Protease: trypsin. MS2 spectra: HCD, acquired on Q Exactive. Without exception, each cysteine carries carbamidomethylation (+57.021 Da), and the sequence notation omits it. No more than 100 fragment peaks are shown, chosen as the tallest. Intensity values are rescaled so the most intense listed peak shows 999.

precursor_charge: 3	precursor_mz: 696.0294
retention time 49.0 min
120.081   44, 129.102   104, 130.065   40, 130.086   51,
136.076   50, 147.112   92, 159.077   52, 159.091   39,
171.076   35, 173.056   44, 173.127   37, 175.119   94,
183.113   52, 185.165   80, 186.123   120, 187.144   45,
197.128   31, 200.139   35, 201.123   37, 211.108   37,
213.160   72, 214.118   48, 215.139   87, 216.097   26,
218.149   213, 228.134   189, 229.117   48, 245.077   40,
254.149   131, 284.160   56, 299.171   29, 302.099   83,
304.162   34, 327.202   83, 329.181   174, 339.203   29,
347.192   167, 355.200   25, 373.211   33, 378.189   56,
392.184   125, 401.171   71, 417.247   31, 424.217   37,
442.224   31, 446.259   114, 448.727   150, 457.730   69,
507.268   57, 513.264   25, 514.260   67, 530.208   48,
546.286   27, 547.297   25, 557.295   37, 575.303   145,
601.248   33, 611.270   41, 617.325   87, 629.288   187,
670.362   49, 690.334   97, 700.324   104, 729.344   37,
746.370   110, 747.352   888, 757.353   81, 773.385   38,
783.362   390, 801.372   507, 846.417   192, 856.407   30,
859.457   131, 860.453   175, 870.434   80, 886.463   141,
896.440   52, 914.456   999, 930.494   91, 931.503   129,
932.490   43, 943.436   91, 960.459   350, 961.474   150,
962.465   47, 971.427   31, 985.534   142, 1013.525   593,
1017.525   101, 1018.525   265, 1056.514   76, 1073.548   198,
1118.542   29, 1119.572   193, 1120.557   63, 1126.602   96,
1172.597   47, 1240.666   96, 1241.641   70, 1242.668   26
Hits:
* DRIEDATLVLNVGDEVEAK: near certain, 99%
Calculated mass: 2085.0590 Da; Precursor error: +3.5 ppm; Share of listed intensity explained: 72%; Backbone bonds with an ion: 15 of 18; Neutral mass: 2085.066 Da; Order not fixed by the main ion series: D1-E4
Identified fragments:
ion	m/z
y1	147.112
y2	218.149
y3	347.192
y4	446.259
y5	575.303
y6	690.334
y7	747.352
y8	846.417
y9	960.459
y10	1073.548
b4	514.260
b5	629.288
b6	700.324
b7	801.372
b8	914.456
b8^2	457.730
b9	1013.525
b9^2	507.268
b10	1126.602
b12^2	670.362
b16^2	870.434
y1-H2O	129.102
y1-NH3	130.086
y2-H2O	200.139
y2-NH3	201.123
y3-H2O	329.181
y5-H2O	557.295
y7-H2O	729.344
y9-NH3	943.436
y10-NH3	1056.514
b5-H2O	611.270
b7-H2O	783.362
b7-H2O^2	392.184
b8-H2O	896.440
b8-H2O^2	448.727
b18-H2O^2	961.474
a8	886.463
a9	985.534
int(GD)	173.056
int(LV-CO)	185.165
int(NV-CO)	186.123
int(TL-CO)	187.144
int(TL-H2O)	197.128
int(EV-H2O)	211.108
int(LV)	213.160
int(NV)	214.118
int(TL)	215.139
int(LN)	228.134
int(EV)	229.117
int(ED)	245.077
int(GDE)	302.099
int(VLN)	327.202